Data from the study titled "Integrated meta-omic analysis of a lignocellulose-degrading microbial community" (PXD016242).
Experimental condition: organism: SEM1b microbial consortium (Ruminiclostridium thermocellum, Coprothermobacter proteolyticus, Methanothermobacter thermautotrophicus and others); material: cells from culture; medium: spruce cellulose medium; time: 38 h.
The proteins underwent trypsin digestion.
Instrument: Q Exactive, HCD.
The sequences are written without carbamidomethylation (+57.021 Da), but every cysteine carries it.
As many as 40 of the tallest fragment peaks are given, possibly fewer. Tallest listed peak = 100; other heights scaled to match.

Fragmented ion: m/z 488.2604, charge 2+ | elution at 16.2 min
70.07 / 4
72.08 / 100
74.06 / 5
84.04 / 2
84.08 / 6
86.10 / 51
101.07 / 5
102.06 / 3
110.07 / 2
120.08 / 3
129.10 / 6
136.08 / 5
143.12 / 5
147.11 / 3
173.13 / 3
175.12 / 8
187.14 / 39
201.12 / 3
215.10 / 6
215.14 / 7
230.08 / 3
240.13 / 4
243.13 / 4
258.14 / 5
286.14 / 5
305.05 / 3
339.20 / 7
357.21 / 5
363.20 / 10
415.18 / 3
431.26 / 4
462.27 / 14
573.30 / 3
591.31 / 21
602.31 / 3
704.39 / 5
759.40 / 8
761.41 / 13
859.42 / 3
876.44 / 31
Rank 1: VN[+0.9840]GLEVTSR - 99%
Modifications: deamidation on N2
Mass error: +3.0 ppm
Matched intensity: 71%
Source protein: 3-phosphoshikimate 1-carboxyvinyltransferase (aroA, A3DGD9)
Protein's organism: Acetivibrio thermocellus
Neutral mass: 974.506 Da
Residues the ladder does not order: T7-S8
Marked peaks: 175.12 is y1+ | 363.20 is y3+ | 462.27 is y4+ | 591.31 is y5+ | 704.39 is y6+ | 761.41 is y7+ | 876.44 is y8+ | 215.10 is b2+ | 573.30 is y5-H2O+ | 859.42 is y8-NH3+ | 173.13 is int. VT-CO | 201.12 is int. VT | 215.14 is int. LE-CO | 243.13 is int. LE | 286.14 is int. N[+0.9840]GL | 415.18 is int. N[+0.9840]GLE | 72.08 is V immonium | 74.06 is T immonium | 84.04 is E-H2O immonium | 86.10 is L/I immonium | 102.06 is E immonium